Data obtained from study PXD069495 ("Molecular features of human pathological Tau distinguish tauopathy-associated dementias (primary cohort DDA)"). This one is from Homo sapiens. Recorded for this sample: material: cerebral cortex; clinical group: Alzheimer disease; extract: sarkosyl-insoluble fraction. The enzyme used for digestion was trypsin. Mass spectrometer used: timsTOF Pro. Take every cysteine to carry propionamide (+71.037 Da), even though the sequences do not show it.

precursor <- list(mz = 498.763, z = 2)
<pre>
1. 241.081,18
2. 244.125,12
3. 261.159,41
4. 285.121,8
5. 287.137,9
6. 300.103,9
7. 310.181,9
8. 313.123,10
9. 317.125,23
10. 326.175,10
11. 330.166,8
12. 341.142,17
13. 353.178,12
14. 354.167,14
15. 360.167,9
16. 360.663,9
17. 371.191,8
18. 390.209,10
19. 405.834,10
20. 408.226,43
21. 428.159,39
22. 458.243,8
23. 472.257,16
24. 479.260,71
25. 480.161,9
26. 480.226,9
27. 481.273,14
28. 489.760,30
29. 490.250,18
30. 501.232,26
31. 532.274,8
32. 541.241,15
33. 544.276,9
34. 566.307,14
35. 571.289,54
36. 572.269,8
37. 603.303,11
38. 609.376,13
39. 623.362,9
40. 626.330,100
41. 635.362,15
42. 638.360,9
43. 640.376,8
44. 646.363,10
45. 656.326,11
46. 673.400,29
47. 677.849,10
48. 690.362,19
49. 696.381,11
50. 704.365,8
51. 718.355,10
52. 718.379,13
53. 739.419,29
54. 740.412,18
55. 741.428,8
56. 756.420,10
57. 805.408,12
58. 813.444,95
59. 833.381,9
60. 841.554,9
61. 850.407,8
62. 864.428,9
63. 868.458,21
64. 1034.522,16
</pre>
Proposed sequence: QELFAFNK
Reliability: secure
Alternatives: -
Formula: C47H69N11O13 | Share of listed intensity explained: 46% | Bonds covered: 7 of 7 | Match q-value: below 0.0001 | Order not fixed by the main ion series: none
Matched peaks: y_5 at 626.330 | y_4 at 479.260 | b_5-H2O at 571.289 | y_3 at 408.226 | y_2 at 261.159 | parent-H2O++ at 489.760 | y_6 at 739.419 | b_4-NH3 at 501.232 | y_7 at 868.458 | b_2-NH3 at 241.081 | parent-NH3++ at 490.250 | b_3-NH3 at 354.167 | b_3-H2O at 353.178 | y_2-NH3 at 244.125 | b_6-H2O at 718.355 | b_7-NH3 at 833.381 | internal-FAFN at 480.226 | b_7 at 850.407 | b_3 at 371.191 | b_5-NH3 at 572.269